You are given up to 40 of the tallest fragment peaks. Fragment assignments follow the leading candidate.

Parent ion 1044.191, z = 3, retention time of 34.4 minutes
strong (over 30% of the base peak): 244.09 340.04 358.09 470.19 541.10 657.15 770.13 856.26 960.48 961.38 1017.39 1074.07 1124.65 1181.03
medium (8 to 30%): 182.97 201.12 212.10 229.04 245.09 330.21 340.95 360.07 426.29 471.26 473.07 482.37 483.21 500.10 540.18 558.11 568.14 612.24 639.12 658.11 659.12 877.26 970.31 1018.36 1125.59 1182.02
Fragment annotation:
mz,ion
244.09,y2
470.19,y4
541.10,y5
612.24,y6
877.26,y8
960.48,y17^2
1017.39,y18^2
1074.07,y19^2
1124.65,y20^2
1181.03,y21^2
229.04,b2
358.09,b3
657.15,b6
340.04,b3-H2O
568.14,b5-H2O
201.12,a2
Plausible peptides: {"EVELDAILTLNPELMQDTVEQHAAPEPK": "99%"}
Modifications: none; Calculated mass: 3129.5540 Da; Protein: Kinesin-like protein Klp10A (Klp10A, Q960Z0)

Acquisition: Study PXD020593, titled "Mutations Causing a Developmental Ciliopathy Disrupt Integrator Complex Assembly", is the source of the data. Organisms in this study: Drosophila melanogaster and Homo sapiens. Recorded for this sample: strain: S2. The peptides result from digestion with trypsin. Acquisition instrument: Orbitrap Fusion. Low-resolution MS/MS; allow 0.5 m/z on fragment masses.